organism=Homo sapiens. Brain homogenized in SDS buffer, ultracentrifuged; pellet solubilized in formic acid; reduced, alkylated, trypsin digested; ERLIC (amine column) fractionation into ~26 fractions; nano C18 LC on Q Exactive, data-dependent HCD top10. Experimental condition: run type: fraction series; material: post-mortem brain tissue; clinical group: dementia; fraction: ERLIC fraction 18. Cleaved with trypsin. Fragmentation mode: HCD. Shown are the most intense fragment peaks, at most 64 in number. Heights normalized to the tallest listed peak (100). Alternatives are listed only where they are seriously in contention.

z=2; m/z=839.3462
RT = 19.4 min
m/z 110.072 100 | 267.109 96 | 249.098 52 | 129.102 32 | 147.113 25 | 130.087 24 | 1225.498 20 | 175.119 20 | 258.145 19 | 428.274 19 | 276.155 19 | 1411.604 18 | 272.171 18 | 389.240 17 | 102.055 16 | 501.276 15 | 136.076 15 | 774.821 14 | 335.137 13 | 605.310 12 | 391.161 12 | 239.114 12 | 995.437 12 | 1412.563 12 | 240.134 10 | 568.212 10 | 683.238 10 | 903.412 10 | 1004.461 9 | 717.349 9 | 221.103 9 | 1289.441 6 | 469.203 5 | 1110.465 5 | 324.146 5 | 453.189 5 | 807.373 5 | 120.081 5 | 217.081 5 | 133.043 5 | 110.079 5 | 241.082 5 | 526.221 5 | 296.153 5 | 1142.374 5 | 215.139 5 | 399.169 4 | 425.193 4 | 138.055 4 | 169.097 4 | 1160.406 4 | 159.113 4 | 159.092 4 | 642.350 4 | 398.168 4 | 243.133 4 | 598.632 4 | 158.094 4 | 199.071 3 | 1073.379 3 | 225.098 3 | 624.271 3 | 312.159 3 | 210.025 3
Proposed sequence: [Acetyl]-SHWDDSTSDSELEK
Estimated confidence: secure
Chemical formula: C69H100N18O31
Calculated monoisotopic mass: 1676.6802 Da
Precursor error: -1.4 ppm
Cleavages seen: 11 of 13
Protein's organism: Homo sapiens
Residues the ladder does not order: S6-T7, S8-D9
Matched peaks:
m/z 110.072 100 imm H | 267.109 96 b_2 | 249.098 52 b_2-H2O | 129.102 32 y_1-H2O | 147.113 25 y_1 | 130.087 24 y_1-NH3 | 1225.498 20 y_11 | 175.119 20 ? | 258.145 19 y_2-H2O | 428.274 19 ? | 276.155 19 y_2 | 1411.604 18 y_12 | 272.171 18 ? | 389.240 17 y_3 | 102.055 16 a_1 | 501.276 15 ? | 136.076 15 ? | 774.821 14 y_13(2+) | 335.137 13 ? | 605.310 12 y_5 | 391.161 12 ? | 239.114 12 a_2 | 995.437 12 y_9 | 1412.563 12 ? | 240.134 10 ? | 568.212 10 b_4 | 683.238 10 b_5 | 903.412 10 ? | 1004.461 9 ? | 717.349 9 ? | 221.103 9 ? | 1289.441 6 b_11 | 469.203 5 ? | 1110.465 5 y_10 | 324.146 5 int HW | 453.189 5 b_3 | 807.373 5 y_7 | 120.081 5 ? | 217.081 5 int SE | 133.043 5 ? | 110.079 5 ? | 241.082 5 ? | 526.221 5 ? | 296.153 5 ? | 1142.374 5 b_10-H2O | 215.139 5 int EL-CO | 399.169 4 ? | 425.193 4 a_3 | 138.055 4 ? | 169.097 4 ? | 1160.406 4 b_10 | 159.113 4 ? | 159.092 4 imm W | 642.350 4 ? | 398.168 4 ? | 243.133 4 int EL | 598.632 4 ? | 158.094 4 ? | 199.071 3 int SE-H2O | 1073.379 3 b_9 | 225.098 3 ? | 624.271 3 ? | 312.159 3 ? | 210.025 3 ?